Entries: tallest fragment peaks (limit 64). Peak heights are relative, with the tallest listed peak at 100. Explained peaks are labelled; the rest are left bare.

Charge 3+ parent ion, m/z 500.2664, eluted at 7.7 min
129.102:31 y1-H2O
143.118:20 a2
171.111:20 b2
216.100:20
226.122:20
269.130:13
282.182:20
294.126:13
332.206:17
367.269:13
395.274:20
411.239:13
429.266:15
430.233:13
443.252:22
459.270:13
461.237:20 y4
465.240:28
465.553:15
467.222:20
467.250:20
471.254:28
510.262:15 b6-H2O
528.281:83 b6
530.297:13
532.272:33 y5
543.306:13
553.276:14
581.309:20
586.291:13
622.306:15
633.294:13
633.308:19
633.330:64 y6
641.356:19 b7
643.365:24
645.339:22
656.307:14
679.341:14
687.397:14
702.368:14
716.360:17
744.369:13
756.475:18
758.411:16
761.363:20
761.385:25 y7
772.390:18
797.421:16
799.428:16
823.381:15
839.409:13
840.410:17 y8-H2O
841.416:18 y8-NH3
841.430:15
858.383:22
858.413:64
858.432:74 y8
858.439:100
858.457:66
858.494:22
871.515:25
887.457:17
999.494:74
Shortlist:
1. VAAATNIPQTAEGQK [firm, 99%]
Modifications: none; Calculated monoisotopic mass: 1497.7787 Da; Precursor mass error: -0.9 ppm; Explained intensity: 28%; Bond coverage: 7 of 14; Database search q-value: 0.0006; Neutral mass: 1497.777 Da

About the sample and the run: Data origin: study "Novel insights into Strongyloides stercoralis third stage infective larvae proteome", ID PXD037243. The analysed material came from Strongyloides stercoralis. Recorded for this sample: material: infective third-stage larvae (iL3); time: 3 days agar plate culture; extract: RapiGest SF in TEAB lysate, tryptic digest. The proteins were cleaved with trypsin. Recorded on TripleTOF 5600.